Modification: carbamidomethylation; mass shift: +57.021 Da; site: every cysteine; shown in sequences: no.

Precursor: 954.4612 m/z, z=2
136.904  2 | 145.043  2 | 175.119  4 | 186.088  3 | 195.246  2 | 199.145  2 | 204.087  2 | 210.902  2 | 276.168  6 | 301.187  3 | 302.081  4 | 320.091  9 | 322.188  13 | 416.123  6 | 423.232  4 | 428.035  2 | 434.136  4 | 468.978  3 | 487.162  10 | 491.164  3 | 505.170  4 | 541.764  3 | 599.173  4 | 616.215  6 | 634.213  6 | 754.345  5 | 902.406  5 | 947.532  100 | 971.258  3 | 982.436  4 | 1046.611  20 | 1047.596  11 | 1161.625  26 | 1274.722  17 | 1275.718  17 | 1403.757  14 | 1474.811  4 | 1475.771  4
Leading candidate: [Carbamyl]-M[Oxidation]ENAELDVPIQSVFTR (confidence 0.99)
Chemical formula: C81H130N22O29S; Matched intensity: 78%; Backbone bonds with an ion: 10 of 15; Protein: Thrombospondin-1 (THBS1, P07996); Residues: 174-189; Species: Homo sapiens; Precursor neutral mass: 1906.908 Da; Order taken from the database: M1-E2, P9-V13
Annotation:
136.904  2 [unassigned] | 145.043  2 [unassigned] | 175.119  4 [y1] | 186.088  3 [internal NA] | 195.246  2 [unassigned] | 199.145  2 [unassigned] | 204.087  2 [unassigned] | 210.902  2 [unassigned] | 276.168  6 [y2] | 301.187  3 [unassigned] | 302.081  4 [b2-H2O] | 320.091  9 [b2] | 322.188  13 [unassigned] | 416.123  6 [b3-H2O] | 423.232  4 [y3] | 428.035  2 [unassigned] | 434.136  4 [b3] | 468.978  3 [unassigned] | 487.162  10 [b4-H2O] | 491.164  3 [unassigned] | 505.170  4 [b4] | 541.764  3 [unassigned] | 599.173  4 [unassigned] | 616.215  6 [b5-H2O] | 634.213  6 [b5] | 754.345  5 [unassigned] | 902.406  5 [unassigned] | 947.532  100 [y8] | 971.258  3 [unassigned] | 982.436  4 [unassigned] | 1046.611  20 [y9] | 1047.596  11 [unassigned] | 1161.625  26 [y10] | 1274.722  17 [y11] | 1275.718  17 [y11 M+1] | 1403.757  14 [y12] | 1474.811  4 [y13] | 1475.771  4 [unassigned]

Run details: This one is from Homo sapiens. Recorded for this sample: strain: OVCAR433; material: exosomes from cell culture; health: epithelial ovarian cancer; method: Q Exactive LC-MS/MS. Digestion protease: trypsin. Fragmentation | HCD.